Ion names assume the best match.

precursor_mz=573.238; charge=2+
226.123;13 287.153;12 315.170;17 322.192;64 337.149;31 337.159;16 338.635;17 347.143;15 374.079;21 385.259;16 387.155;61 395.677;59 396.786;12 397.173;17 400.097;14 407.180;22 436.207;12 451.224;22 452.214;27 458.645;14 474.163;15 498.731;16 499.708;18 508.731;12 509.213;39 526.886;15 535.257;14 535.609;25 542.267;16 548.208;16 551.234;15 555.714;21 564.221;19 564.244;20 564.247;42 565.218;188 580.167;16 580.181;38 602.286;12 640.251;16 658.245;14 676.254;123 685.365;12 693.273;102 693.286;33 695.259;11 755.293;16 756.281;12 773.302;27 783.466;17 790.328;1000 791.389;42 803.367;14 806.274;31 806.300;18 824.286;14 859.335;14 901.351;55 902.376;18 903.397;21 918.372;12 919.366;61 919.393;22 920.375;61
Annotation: y2 +FR at 322.192, y3 +Y(+79.97) at 565.218, y4 +Q at 693.273, y4++ at 347.143, y5 +P at 790.328, y6 +E at 919.366, b6 at 824.286, y4-NH3 at 676.254, y4-NH3++ at 338.635, y5-NH3 at 773.302, y5-NH3++ at 387.155, y6-H2O at 901.351, y7-H2O++ at 499.708, b6-H2O at 806.274, precursor-H2O++ at 564.221, int. PEPQ at 452.214, y6 isotope at 920.375
Potential peptides:
  EPEPQY(+79.97)FR (0.99)
Explained intensity: 67%; Backbone bonds with an ion: 5 of 7; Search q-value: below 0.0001; Protein match: Histone-lysine N-methyltransferase 2D (KMT2D, O14686); Protein positions: 1579-1586; Species: Homo sapiens

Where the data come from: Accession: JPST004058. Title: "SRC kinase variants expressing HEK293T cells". The sample material stems from Homo sapiens. Sample conditions: strain: HEK293T; material: cell lysate; extract: TiO2 phosphopeptide enrichment. The peptides result from digestion with trypsin.